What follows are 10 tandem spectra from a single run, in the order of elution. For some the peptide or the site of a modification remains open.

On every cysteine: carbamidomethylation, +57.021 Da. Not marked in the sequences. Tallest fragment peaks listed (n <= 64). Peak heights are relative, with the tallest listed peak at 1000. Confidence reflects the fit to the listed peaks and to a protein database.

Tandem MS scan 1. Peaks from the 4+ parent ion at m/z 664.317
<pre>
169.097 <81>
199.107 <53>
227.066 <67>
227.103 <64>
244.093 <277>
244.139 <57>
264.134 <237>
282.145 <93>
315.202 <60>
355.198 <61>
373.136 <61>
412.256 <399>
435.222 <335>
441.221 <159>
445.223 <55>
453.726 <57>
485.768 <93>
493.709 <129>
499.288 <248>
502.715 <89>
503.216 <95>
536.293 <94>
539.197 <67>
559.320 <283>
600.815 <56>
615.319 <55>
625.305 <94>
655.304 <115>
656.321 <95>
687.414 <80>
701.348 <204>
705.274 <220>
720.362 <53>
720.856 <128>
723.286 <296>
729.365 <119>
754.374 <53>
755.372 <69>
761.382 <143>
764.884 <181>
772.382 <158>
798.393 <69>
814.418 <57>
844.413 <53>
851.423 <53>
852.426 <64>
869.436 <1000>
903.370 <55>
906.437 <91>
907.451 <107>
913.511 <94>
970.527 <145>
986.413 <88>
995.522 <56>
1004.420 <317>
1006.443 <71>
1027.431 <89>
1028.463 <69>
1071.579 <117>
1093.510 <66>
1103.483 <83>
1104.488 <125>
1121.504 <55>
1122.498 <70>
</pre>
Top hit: DQEPEKDGQVAQEETGPEKPSVTR
Confidence: 90%
Assigned peaks: 559.32 is y(5)+, 687.41 is y(6)+ +K, 913.51 is y(8)+ +PE, 970.53 is y(9)+ +G, 485.77 is y(9)++, 1071.58 is y(10)+ +T, 536.29 is y(10)++, 600.82 is y(11)++ +E, 729.37 is y(13)++ +QE, 764.88 is y(14)++ +A, 814.42 is y(15)++ +V, 761.38 is y(21)+++, 244.09 is b(2)+ +DQ, 373.14 is b(3)+ +E, 1027.43 is b(9)+, 720.36 is y(13)-H2O++, 720.86 is y(13)-NH3++, 869.44 is y(16)-H2O++, 227.07 is b(2)-NH3+, 355.20 is int(PEK), 412.26 is int(KPSV), 655.30 is int(PEKDGQ)

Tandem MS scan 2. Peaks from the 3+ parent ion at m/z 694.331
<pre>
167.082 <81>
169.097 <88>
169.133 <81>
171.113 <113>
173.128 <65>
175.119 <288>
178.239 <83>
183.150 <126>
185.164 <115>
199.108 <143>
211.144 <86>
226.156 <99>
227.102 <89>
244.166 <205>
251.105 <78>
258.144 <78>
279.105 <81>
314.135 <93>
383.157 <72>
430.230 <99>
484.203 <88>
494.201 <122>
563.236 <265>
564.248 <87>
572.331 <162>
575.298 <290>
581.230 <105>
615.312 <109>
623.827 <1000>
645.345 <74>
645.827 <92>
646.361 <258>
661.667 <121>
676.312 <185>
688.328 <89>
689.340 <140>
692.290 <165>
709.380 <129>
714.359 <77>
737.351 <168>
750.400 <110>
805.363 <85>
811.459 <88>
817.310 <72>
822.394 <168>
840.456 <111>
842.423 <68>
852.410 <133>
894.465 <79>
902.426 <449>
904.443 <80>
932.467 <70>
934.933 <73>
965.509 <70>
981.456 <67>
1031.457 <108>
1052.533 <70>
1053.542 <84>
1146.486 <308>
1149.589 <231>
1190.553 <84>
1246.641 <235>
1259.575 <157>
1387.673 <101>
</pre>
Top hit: TPTDS[+79.9663]PGVPPSANAHHLFR
Confidence: 85%
Assigned peaks: 175.12 is y(1)+ +R, 572.33 is y(4)+ +HLF, 709.38 is y(5)+ +H, 894.47 is y(7)+ +NA, 965.51 is y(8)+ +A, 1052.53 is y(9)+ +S, 1149.59 is y(10)+ +P, 575.30 is y(10)++, 1246.64 is y(11)+ +P, 623.83 is y(11)++, 750.40 is y(14)++ +PGV, 199.11 is b(2)+ +TP, 615.31 is y(11)-NH3++, 842.42 is y(16)-H3PO4++, 981.46 is y(18)-H2O++, 484.20 is b(5)-H3PO4+, 737.35 is b(8)-H3PO4+, 817.31 is b(8)-H2O+, 171.11 is a(2)+, 661.67 is precursor-H3PO4+++, 688.33 is precursor-H2O+++, 314.14 is int(PTD), 1053.54 is y(9)+ M+1

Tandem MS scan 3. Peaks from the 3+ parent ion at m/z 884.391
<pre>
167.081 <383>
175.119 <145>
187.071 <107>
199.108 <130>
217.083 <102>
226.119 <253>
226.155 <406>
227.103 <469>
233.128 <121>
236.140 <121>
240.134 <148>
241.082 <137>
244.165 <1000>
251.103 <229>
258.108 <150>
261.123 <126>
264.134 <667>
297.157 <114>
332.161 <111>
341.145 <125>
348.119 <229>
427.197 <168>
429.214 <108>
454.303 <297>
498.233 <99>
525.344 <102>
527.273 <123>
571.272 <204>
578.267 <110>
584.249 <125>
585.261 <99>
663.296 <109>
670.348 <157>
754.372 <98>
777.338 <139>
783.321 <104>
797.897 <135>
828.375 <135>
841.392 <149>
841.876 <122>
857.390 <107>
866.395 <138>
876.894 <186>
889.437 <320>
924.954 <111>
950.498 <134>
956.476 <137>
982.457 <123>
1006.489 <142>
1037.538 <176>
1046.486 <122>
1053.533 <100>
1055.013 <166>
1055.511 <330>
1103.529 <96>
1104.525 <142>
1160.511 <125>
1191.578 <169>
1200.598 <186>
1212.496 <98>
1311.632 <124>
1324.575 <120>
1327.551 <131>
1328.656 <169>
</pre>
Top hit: DYS[+79.9663]PPYAPSHQQYSSSHNAPLPK
Confidence: 98%
Assigned peaks: 244.17 is y(2)+ +PK, 454.30 is y(4)+ +PL, 525.34 is y(5)+ +A, 950.50 is y(9)+, 1037.54 is y(10)+ +S, 1200.60 is y(11)+ +Y, 1328.66 is y(12)+ +Q, 889.44 is y(16)++, 924.95 is y(17)++ +A, 1006.49 is y(18)++ +Y, 1055.01 is y(19)++ +P, 1103.53 is y(20)++ +P, 226.16 is y(2)-H2O+, 1311.63 is y(12)-NH3+, 1046.49 is y(19)-NH3++, 348.12 is b(3)-H3PO4+, 251.10 is a(2)+, 332.16 is int(PYA), 429.21 is int(PPYA), 578.27 is int(PSHQQ), 1055.51 is y(19)++ M+1

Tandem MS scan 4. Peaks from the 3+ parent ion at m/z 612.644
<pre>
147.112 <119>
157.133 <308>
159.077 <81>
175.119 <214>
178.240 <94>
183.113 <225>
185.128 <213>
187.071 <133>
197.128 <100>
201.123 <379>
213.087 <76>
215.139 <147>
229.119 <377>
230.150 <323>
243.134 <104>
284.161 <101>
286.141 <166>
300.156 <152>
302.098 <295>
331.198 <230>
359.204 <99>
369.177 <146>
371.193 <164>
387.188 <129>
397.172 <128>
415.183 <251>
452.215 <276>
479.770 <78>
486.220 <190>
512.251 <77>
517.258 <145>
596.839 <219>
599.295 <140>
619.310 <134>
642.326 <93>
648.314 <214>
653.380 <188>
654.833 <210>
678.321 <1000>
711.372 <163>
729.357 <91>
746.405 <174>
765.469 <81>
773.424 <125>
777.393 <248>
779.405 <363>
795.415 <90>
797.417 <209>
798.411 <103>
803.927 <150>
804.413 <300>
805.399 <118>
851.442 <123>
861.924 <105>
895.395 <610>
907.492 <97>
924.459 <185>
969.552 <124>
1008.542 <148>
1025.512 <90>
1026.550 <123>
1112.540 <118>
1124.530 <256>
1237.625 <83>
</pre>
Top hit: LDGELAITKPNVSS[+79.9663]PSK
Confidence: 75%
Alternative assignments: LDGELAITKPNVS[+79.9663]SPSK 20%
Assigned peaks (top candidate): 147.11 is y(1)+ +K, 331.20 is y(3)+ +PS, 895.40 is y(8)+, 512.25 is y(9)++ +K, 1124.53 is y(10)+ +T, 1237.63 is y(11)+ +I, 619.31 is y(11)++, 654.83 is y(12)++ +A, 711.37 is y(13)++ +L, 804.41 is y(15)++ +GE, 861.92 is y(16)++ +D, 229.12 is b(2)+ +LD, 286.14 is b(3)+ +G, 415.18 is b(4)+ +E, 599.30 is b(6)+ +LA, 797.42 is y(8)-H3PO4+, 1026.55 is y(10)-H3PO4+, 397.17 is b(4)-H2O+, 795.42 is b(8)-H2O+, 201.12 is a(2)+, 387.19 is a(4)+, 300.16 is int(GEL), 302.10 is int(DGE), 371.19 is int(GELA)

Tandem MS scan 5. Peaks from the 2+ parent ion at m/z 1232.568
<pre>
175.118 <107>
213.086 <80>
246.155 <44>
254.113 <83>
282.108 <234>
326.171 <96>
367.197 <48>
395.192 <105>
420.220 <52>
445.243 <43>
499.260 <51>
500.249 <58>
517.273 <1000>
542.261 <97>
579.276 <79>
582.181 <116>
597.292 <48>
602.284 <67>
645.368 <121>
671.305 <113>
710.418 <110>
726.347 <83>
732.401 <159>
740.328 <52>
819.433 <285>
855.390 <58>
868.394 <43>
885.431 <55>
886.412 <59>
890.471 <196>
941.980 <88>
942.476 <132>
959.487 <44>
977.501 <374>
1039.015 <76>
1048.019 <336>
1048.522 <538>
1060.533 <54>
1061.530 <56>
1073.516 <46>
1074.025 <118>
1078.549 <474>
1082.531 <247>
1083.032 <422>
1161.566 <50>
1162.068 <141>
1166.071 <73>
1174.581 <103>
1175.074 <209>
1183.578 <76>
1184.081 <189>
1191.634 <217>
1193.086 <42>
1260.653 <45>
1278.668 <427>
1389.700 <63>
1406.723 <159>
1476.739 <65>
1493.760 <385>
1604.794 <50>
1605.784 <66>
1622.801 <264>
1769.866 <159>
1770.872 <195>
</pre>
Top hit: TTS[+79.9663]PDLFESQSLTSASSKPSSAR
Confidence: 95%
Assigned peaks: 175.12 is y(1)+ +R, 246.16 is y(2)+ +A, 420.22 is y(4)+ +SS, 517.27 is y(5)+ +P, 645.37 is y(6)+ +K, 732.40 is y(7)+ +S, 819.43 is y(8)+ +S, 890.47 is y(9)+ +A, 977.50 is y(10)+ +S, 1078.55 is y(11)+ +T, 1191.63 is y(12)+ +L, 1278.67 is y(13)+ +S, 1406.72 is y(14)+ +Q, 1493.76 is y(15)+ +S, 1622.80 is y(16)+ +E, 1769.87 is y(17)+ +F, 885.43 is y(17)++, 941.98 is y(18)++ +L, 1048.02 is y(20)++ +PD, 582.18 is b(5)+, 499.26 is y(5)-H2O+, 500.25 is y(5)-NH3+, 959.49 is y(10)-H2O+, 1060.53 is y(11)-H2O+, 1061.53 is y(11)-NH3+, 1260.65 is y(13)-H2O+, 1389.70 is y(14)-NH3+, 1476.74 is y(15)-NH3+, 1604.79 is y(16)-H2O+, 1605.78 is y(16)-NH3+, 1039.02 is y(20)-H2O++, 1082.53 is y(21)-H3PO4++, 597.29 is b(6)-H3PO4+, 1183.58 is precursor-H3PO4++, 213.09 is int(PD), 326.17 is int(PDL), 602.28 is int(PDLFE), 942.48 is y(18)++ M+1, 1048.52 is y(20)++ M+1, 1083.03 is y(21)-H3PO4++ M+1, 1184.08 is precursor-H3PO4++ M+1, 1770.87 is y(17)+ M+1

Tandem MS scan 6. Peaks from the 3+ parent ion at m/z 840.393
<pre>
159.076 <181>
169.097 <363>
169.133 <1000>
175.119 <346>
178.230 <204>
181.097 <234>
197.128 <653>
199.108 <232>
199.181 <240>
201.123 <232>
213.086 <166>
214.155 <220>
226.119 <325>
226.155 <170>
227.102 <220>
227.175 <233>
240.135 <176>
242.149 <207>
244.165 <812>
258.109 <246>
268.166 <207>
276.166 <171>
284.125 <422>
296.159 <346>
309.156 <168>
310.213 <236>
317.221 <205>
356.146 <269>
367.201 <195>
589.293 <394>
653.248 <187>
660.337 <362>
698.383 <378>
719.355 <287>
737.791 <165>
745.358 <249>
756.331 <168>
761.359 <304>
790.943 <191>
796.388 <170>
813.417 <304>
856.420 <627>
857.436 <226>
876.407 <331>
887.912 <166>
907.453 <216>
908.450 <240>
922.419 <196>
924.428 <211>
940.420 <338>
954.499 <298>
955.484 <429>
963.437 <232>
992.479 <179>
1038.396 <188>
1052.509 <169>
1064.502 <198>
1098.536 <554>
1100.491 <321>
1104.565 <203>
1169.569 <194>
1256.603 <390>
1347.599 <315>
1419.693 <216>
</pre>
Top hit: MKDLQEPEEYSAGDLDHDLSVK
Confidence: 90%
Assigned peaks: 698.38 is y(6)+, 813.42 is y(7)+ +D, 1098.54 is y(10)+ +GDL, 1169.57 is y(11)+ +A, 1256.60 is y(12)+ +S, 1419.69 is y(13)+ +Y, 887.91 is y(16)++ +PEE, 745.36 is b(6)+, 1100.49 is b(9)+ +PEE, 796.39 is y(7)-NH3+, 1064.50 is y(19)-NH3++

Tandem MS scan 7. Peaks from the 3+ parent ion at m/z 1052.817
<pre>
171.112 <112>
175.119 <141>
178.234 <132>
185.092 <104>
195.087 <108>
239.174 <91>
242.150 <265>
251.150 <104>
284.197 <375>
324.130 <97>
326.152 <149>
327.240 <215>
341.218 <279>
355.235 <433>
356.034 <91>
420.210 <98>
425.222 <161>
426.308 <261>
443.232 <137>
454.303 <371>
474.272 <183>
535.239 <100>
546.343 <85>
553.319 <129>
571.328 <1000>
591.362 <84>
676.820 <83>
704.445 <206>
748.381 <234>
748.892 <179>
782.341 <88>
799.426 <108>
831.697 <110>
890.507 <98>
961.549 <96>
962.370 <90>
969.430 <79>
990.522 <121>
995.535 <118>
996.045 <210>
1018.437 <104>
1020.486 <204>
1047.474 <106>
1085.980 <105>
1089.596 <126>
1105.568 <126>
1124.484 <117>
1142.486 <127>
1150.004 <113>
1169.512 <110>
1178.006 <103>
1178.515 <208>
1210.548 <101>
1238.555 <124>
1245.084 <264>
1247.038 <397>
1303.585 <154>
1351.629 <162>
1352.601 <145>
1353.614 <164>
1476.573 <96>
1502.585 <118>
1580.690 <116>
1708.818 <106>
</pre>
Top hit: LGLAVIHGEAQCTELDMDDGRHS[+79.9663]PPMVK
Confidence: 90%
Assigned peaks: 474.27 is y(4)+, 571.33 is y(5)+ +P, 171.11 is b(2)+ +LG, 284.20 is b(3)+ +L, 355.24 is b(4)+ +A, 454.30 is b(5)+ +V, 704.45 is b(7)+ +IH, 890.51 is b(9)+ +GE, 961.55 is b(10)+ +A, 1089.60 is b(11)+ +Q, 990.52 is y(9)-H3PO4+, 1105.57 is y(10)-H3PO4+, 1351.63 is y(12)-H3PO4+, 1178.01 is y(21)-H3PO4++, 1352.60 is y(24)-H3PO4++, 327.24 is a(4)+, 426.31 is a(5)+, 242.15 is int(GLA), 324.13 is int(HGE), 326.15 is int(PPM), 341.22 is int(GLAV), 425.22 is int(PPMV), 1178.52 is y(21)-H3PO4++ M+1

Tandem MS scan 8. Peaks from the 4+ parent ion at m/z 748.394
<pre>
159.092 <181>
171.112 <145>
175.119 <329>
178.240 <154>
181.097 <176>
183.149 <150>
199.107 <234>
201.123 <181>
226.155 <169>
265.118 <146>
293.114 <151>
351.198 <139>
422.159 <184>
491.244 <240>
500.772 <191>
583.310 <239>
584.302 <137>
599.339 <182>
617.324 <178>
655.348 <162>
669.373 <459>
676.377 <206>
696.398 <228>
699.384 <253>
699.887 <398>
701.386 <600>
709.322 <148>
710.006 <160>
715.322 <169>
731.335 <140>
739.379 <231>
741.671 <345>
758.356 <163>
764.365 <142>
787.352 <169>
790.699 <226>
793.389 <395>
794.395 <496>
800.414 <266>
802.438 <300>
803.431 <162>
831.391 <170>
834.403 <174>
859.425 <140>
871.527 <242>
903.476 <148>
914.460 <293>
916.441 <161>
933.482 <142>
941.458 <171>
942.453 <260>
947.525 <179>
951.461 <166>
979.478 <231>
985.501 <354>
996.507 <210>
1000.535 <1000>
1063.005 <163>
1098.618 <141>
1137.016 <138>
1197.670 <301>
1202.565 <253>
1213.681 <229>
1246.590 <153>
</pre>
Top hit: KPLPDHVS[+79.9663]IVEPKDEILPTTPISEQK
Confidence: 90%
Assigned peaks: 491.24 is y(4)+, 701.39 is y(6)+ +PI, 351.20 is y(6)++, 802.44 is y(7)+ +T, 903.48 is y(8)+ +T, 1000.54 is y(9)+ +P, 500.77 is y(9)++, 226.16 is b(2)+ +KP, 669.37 is y(12)-H2O++, 1197.67 is b(11)-H3PO4+, 599.34 is b(11)-H3PO4++, 583.31 is int(PKDEI), 696.40 is int(PKDEIL)

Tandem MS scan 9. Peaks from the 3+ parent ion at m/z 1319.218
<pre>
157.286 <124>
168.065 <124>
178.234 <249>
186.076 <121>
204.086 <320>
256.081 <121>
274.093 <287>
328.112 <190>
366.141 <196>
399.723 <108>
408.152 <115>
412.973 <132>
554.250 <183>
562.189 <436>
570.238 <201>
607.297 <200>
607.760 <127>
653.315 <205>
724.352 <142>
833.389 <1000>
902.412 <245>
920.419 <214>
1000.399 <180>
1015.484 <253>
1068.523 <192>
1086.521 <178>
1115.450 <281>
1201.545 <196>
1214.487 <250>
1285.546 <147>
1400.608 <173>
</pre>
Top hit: APS[+79.9663]PEPPTEEVAAETNSTPDDLEAQDALS[+79.9663]PETTEEK
Confidence: 80%
Assigned peaks: 607.30 is y(5)+, 833.39 is y(7)+ +PE, 1000.40 is y(8)+ +S[+79.9663], 562.19 is b(5)+, 1115.45 is b(10)+, 1214.49 is b(11)+ +V, 1285.55 is b(12)+ +A, 902.41 is y(8)-H3PO4+, 1015.48 is y(9)-H3PO4+, 1086.52 is y(10)-H3PO4+, 1201.55 is y(11)-H3PO4+, 554.25 is int(PPTEE), 653.32 is int(PPTEEV)

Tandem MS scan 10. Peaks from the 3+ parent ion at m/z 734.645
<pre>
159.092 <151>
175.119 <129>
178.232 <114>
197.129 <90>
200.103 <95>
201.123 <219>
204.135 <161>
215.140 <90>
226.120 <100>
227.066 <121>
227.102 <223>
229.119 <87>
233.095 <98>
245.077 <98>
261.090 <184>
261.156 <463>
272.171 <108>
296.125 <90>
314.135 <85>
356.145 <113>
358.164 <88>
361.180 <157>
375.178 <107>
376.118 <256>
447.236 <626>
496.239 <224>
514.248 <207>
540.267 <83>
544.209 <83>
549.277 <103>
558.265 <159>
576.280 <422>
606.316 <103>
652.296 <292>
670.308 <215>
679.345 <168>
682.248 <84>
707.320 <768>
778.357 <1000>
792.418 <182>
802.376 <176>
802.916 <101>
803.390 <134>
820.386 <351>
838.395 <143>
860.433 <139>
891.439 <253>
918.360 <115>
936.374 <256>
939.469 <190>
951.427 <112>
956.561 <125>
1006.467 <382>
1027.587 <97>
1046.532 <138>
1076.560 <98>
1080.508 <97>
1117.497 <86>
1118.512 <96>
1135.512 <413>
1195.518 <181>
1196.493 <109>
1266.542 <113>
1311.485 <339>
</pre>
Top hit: SPESLSS[+79.9663]PAMEDLAMEWGGK
Confidence: 70%
Alternative assignments: SPESLS[+79.9663]SPAMEDLAMEWGGK 20%
Assigned peaks (top candidate): 204.14 is y(2)+ +GK, 261.16 is y(3)+ +G, 447.24 is y(4)+ +W, 576.28 is y(5)+ +E, 707.32 is y(6)+ +M, 778.36 is y(7)+ +A, 891.44 is y(8)+ +L, 1006.47 is y(9)+ +D, 1135.51 is y(10)+ +E, 1266.54 is y(11)+ +M, 314.14 is b(3)+ +SPE, 514.25 is b(5)+ +SL, 936.37 is b(9)+, 1311.49 is b(12)+ +MED, 558.27 is y(5)-H2O+, 1117.50 is y(10)-H2O+, 296.13 is b(3)-H2O+, 496.24 is b(5)-H2O+, 670.31 is b(7)-H3PO4+, 838.40 is b(9)-H3PO4+, 918.36 is b(9)-H2O+, 201.12 is int(SL), 227.07 is int(ED-H2O), 227.10 is int(PE), 229.12 is int(DL), 233.10 is int(ME-CO), 245.08 is int(ED), 261.09 is int(ME), 358.16 is int(EDL), 376.12 is int(MED), 544.21 is int(PAMED), 159.09 is imm(W)

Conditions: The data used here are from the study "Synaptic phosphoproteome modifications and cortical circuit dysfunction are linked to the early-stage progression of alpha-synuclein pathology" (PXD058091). The specimen is from Mus musculus. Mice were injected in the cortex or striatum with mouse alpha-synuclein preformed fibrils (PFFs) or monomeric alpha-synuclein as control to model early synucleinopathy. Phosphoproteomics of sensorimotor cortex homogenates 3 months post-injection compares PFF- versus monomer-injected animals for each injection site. The sample: strain: C57; material: sensorimotor cortex homogenate; treatment: alpha-synuclein preformed fibrils; time: 3 months post-injection; extract: phosphopeptide enrichment (PolyMAC). Proteins were subjected to digestion with trypsin. Spectra from Orbitrap Fusion Lumos, fragmentation method HCD.